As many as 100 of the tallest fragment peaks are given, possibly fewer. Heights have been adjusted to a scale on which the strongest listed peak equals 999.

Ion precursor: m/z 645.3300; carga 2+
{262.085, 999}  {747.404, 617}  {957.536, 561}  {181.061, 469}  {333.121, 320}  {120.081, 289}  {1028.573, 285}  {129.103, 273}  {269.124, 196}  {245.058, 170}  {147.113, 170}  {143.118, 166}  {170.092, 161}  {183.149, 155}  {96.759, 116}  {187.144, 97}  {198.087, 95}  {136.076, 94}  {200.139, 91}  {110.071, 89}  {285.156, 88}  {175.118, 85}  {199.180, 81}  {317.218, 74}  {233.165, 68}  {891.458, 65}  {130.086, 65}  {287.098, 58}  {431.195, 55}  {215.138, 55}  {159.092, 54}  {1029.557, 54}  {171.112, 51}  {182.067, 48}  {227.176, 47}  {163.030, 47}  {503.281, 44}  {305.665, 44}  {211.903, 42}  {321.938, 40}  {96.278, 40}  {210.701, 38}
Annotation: 147.113 y1 +K, 317.218 y3 +GL, 503.281 y5 +AD, 747.404 y7 +PF, 957.536 y9 +PI, 1028.573 y10 +A, 262.085 b2 +NM(ox), 333.121 b3 +A, 129.103 y1-H2O, 130.086 y1-NH3, 198.087 b2-CH4SO, 245.058 b2-NH3, 269.124 b3-CH4SO, 143.118 int GL-CO, 171.112 int GL, 431.195 int PFAD, 120.081 F immonium
Possible sequences: {"NM(ox)APIPFADGLK": 0.99}
Precursor mass error: -2.4 ppm
Share of listed intensity explained: 67%
Backbone bonds with an ion: 6 of 11
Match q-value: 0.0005
Protein match: Rac1 protein (TRIADDRAFT_49573, B3RJ81)
Residues: 133-144
Neutral mass: 1288.645 Da

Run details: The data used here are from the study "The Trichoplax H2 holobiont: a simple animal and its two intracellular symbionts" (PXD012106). The specimen is from Trichoplax sp. H2. Experimental condition: material: whole animals. Protease used: trypsin. The fragmentation method was HCD, and the measurements were made on Q Exactive.